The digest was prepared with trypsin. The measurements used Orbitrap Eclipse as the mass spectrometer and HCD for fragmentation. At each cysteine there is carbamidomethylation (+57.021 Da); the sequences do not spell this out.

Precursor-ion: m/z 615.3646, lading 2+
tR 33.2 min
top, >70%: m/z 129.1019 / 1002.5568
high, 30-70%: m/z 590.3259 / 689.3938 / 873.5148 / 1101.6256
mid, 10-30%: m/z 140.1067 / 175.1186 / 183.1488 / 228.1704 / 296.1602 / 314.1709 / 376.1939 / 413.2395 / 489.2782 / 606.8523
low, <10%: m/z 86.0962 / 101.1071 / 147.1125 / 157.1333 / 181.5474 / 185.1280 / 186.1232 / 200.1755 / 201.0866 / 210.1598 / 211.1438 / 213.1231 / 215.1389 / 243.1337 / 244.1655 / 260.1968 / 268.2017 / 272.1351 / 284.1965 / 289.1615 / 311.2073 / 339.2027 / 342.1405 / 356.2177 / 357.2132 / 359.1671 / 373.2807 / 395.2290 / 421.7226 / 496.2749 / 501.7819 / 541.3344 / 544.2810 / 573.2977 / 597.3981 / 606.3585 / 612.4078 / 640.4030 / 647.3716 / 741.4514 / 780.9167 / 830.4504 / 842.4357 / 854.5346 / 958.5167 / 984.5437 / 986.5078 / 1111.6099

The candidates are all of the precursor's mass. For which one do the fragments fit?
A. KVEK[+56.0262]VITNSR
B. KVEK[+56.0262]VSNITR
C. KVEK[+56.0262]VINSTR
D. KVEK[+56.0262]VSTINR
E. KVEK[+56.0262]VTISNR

Select E (KVEK[+56.0262]VTISNR). b and y ions matched in the spectrum: 13 for A, 11 for B, 11 for C, 12 for D and 16 for E.

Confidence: 90%
Peak identities: y8 at 1002.5568; y5 at 590.3259; y6 at 689.3938; y9 at 1101.6256; y7 at 873.5148; y3 at 376.1939; prec-17^2 at 606.8523; y1 at 175.1186; y4 at 489.2782; internal EK[+56.0262]-18 at 296.1602; internal VEK[+56.0262] at 413.2395; internal EK[+56.0262] at 314.1709; b2 at 228.1704; b5 at 640.4030; y8-18 at 984.5437; b3 at 357.2132; b4 at 541.3344; prec-18^2 at 606.3585; a5 at 612.4078; internal VEK[+56.0262]-18 at 395.2290; b3-18 at 339.2027; a1 at 101.1071; a2 at 200.1755; b2-18 at 210.1598; b7 at 854.5346; y2 at 289.1615; b2-17 at 211.1438; y3-17 at 359.1671; internal K[+56.0262]V at 284.1965; immonium L/I at 86.0962; y8^2 at 501.7819; y5-17 at 573.2977; internal TI at 215.1389; y2-17 at 272.1351; b6 at 741.4514